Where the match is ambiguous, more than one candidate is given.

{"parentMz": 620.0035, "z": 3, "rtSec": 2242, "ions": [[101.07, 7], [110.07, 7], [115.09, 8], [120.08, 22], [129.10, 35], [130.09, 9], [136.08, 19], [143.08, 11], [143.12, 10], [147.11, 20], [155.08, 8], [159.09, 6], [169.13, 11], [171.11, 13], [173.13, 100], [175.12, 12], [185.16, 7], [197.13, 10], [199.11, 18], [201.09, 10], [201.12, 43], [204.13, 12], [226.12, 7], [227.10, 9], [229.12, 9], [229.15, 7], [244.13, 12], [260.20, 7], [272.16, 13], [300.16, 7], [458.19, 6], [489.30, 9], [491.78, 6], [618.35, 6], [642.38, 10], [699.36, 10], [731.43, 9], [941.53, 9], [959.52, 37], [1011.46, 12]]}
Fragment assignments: 147.11 (y1); 260.20 (y2); 489.30 (y4); 618.35 (y5); 731.43 (y6); 959.52 (y8); 201.12 (b2); 272.16 (b3); 129.10 (y1-18); 130.09 (y1-17); 173.13 (a2); 115.09 (AA-28 internal); 143.08 (AA internal); 244.13 (DK internal); 101.07 (immonium Q)
Peptide call: SIAAAEDKIPMLETQLK, high, 99%
Molecular formula: C81H140N20O27S | Precursor error: -1.7 ppm | Cleavages seen: 8 of 16 | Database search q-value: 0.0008 | From protein: Uncharacterized protein (PCOR1329_LOCUS77269, A0ABN9XJ59) | Protein positions: 38-54 | Observed mass: 1856.989 Da

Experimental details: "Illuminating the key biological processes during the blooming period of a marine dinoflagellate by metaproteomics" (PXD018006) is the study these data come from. The sample was sourced from Prorocentrum donghaiense. Enzymatic digestion was performed using trypsin. Fragmentation: HCD; instrument: Q Exactive HF.